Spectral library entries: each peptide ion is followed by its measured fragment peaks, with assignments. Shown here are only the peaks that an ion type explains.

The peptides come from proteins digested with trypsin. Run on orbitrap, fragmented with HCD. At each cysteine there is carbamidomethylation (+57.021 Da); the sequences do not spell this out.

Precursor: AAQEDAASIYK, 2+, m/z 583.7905
129.102 100 y1-H2O+
130.086 47 y1-NH3+
136.076 35 imm(Y)
143.082 24 b2+
147.113 92 y1+
310.175 32 y2+
503.751 30 y9-H2O++
510.293 26 y4+
767.394 42 y7+
896.434 48 y8+
1007.459 70 y9-NH3+
Confidence in the match: almost certain